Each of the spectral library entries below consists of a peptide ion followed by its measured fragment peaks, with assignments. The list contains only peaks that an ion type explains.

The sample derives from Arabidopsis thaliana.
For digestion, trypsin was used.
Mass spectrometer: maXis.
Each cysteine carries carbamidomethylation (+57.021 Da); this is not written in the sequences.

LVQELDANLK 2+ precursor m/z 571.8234
299.170 27 int(ANL)
301.112 37 int(DAN)
328.189 14 y6-H2O 2+
341.216 20 b3
371.192 27 int(QEL)
374.240 39 y3
414.195 44 int(LDAN)
428.249 17 y4-NH3
445.275 70 y4
457.235 14 y8-NH3 2+
543.275 35 y5-NH3
560.304 100 y5
673.385 82 y6
784.415 21 y7-H2O
802.427 60 y7
913.462 58 y8-NH3
930.483 42 y8
Chance of being right: 99%

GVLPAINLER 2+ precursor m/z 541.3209
314.174 8 y5-NH3 2+
396.222 12 int(PAIN)
406.734 6 y7 2+
417.246 14 y3
531.288 45 y4
644.373 43 y5
715.410 38 y6
795.430 3 y7-NH3
812.459 100 y7
925.549 6 y8
Chance of being right: 99%